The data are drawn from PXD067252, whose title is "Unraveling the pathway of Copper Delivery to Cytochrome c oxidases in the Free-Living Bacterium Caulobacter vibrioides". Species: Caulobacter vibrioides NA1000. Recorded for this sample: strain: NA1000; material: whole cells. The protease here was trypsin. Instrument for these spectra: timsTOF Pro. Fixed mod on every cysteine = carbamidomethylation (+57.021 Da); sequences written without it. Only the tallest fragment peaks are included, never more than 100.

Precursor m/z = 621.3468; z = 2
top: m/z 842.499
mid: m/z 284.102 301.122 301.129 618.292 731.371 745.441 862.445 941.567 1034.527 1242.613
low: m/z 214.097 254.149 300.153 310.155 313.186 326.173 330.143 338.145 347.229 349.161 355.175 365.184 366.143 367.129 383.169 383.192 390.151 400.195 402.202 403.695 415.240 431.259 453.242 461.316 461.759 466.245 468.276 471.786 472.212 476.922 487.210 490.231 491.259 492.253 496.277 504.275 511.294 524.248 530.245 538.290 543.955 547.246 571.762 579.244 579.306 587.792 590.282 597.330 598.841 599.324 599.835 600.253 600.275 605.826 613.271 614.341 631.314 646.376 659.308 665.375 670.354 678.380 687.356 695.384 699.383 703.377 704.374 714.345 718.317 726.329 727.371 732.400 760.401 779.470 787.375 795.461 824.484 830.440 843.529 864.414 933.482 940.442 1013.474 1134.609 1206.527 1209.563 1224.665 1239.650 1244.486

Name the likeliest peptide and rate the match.
WNVPVGEITVK [almost certain, 99%]

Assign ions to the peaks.
internal-PVG (254.149); b2-17 (284.102); internal-GEI (300.153); b2 (301.129); y3 (347.229); b3-17 (383.169); internal-PVGE (383.192); b3 (400.195); internal-PVGEI (496.277); y6 (646.376); y7 (745.441); y8-18 (824.484); y8 (842.499); y9 (941.567)

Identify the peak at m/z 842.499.
At m/z 842.499 the ion is y8, which denotes the last 8 residues (PVGEITVK), charge 1+.